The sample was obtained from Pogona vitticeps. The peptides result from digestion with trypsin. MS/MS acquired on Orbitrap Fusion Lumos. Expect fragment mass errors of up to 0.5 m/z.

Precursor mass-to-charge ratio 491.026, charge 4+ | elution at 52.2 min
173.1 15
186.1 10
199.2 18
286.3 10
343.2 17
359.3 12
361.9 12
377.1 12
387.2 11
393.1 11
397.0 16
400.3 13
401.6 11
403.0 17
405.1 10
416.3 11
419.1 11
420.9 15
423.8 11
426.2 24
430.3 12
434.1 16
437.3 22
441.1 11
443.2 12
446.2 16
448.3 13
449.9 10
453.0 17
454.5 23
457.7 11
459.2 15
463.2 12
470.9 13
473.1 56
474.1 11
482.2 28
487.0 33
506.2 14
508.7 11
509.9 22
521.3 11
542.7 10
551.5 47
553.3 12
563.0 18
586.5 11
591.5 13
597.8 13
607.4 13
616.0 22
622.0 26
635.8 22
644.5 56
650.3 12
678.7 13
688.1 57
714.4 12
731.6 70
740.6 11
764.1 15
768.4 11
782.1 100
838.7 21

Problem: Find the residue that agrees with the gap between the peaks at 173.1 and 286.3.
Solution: The spacing comes out at 113.2. That corresponds to leucine or isoleucine (L/I), residue mass 113.1.

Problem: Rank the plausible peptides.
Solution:
#1 TALLTSSGEEVAMRKLVR, 0.99

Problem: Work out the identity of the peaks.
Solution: 173.1 (b(2)) | 286.3 (b(3)) | 387.2 (y(3)) | 551.5 (y(9)++) | 616.0 (y(10)++) | 644.5 (y(11)++) | 688.1 (y(12)++) | 731.6 (y(13)++) | 782.1 (y(14)++) | 838.7 (y(15)++)

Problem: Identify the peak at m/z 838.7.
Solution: The m/z 838.7 peak is y(15)++, meaning the last 15 residues (LTSSGEEVAMRKLVR), charge 2+.

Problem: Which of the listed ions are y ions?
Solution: y3, y9, y10, y11, y12, y13, y14 and y15.

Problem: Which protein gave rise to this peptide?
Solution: Lamin isoform X1 (LMNA, A0ABM5F3T8), residues 604 to 621.

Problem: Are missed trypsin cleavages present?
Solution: The chain stayed uncut after R14 and K15, which makes 2.